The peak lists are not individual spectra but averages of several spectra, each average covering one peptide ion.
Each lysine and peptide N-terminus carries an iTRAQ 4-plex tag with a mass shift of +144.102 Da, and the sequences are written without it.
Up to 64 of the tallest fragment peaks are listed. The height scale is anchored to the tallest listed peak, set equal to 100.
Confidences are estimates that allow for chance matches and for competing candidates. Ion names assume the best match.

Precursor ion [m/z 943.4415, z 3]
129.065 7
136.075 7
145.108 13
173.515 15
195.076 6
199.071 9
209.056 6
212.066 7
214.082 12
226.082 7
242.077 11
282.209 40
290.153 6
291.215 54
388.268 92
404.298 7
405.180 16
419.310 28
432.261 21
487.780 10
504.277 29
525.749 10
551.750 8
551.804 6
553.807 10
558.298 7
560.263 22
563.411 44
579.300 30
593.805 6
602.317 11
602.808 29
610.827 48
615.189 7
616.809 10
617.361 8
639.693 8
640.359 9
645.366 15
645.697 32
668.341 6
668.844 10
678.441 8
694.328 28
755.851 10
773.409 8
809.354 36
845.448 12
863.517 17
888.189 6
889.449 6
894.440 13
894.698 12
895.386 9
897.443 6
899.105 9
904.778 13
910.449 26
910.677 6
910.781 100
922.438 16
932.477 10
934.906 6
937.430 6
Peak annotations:
291.215: y1
563.411: y2
282.209: y2^2+
678.441: y3
863.517: y5
432.261: y5^2+
553.807: y7^2+
610.827: y8^2+
668.341: y9^2+
579.300: b3
290.153: b3^2+
694.328: b4
809.354: b5
405.180: b5^2+
922.438: b6
525.749: b7^2+
487.780: y6-H2O^2+
602.317: y8-NH3^2+
560.263: b8-H3PO4^2+
616.809: b9-H3PO4^2+
755.851: b11-H3PO4^2+
894.440: a6
910.781: precursor-H3PO4^3+
937.430: precursor-H2O^3+
136.075: imm(Y)
145.108: intact tag
Candidate: RYDDDIQS[Phospho]IYDNNEGQDKK
Reliability: very strong
Mods: phosphorylation on S8 | Monoisotopic mass: 2827.3027 Da | Stretches of unproven order: R1-D3, S8-Y10, N13-E14, G15-Q16

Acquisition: The sample was sourced from Plasmodium falciparum. How were the ions fragmented? By HCD.